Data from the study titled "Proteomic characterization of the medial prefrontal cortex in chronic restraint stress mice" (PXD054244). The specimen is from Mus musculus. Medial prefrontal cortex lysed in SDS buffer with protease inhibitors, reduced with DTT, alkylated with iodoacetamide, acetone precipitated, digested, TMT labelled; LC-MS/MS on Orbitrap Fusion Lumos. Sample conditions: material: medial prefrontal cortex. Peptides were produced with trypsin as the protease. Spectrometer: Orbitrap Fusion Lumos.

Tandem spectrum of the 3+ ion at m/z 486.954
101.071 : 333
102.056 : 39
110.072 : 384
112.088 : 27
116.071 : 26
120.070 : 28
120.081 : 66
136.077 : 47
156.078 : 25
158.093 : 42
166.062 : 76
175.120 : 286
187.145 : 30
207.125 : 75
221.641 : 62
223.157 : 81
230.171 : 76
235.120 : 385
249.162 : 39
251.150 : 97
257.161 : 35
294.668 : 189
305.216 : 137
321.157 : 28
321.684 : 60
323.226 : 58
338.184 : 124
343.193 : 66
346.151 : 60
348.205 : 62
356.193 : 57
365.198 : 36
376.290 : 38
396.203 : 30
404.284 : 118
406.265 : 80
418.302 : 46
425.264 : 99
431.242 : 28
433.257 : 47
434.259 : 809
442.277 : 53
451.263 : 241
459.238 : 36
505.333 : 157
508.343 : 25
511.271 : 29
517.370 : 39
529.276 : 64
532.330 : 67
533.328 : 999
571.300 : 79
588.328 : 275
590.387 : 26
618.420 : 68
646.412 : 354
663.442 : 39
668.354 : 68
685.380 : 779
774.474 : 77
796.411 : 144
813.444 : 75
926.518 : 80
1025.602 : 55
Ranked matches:
  (tmtpro)-EVLQPHLYR, 99%
Monoisotopic mass: 1457.8315 Da | Cleavages seen: 7 of 8 | Protein: Anoctamin-8 (Ano8, Q6PB70) | Taxon: Mus musculus
Ions assigned:
533.328,b2
434.259,b1
685.380,y5
235.120,internal PH
110.072,imm H
646.412,b3
101.071,imm Q
175.120,y1
588.328,y4
294.668,y4^2+
505.333,a2
796.411,y6-NH3
305.216,whole tag
338.184,y2
251.150,internal HL
223.157,internal HL-CO
406.265,a1
926.518,y7
571.300,y4-NH3
774.474,b4
813.444,y6
207.125,internal PH-CO
618.420,a3
668.354,y5-NH3
343.193,y5^2+
348.205,internal PHL
1025.602,y8
433.257,y3-H2O
136.077,imm Y
158.093,y1-NH3
102.056,imm E
511.271,internal PHLY
321.157,y2-NH3
112.088,imm R-NH3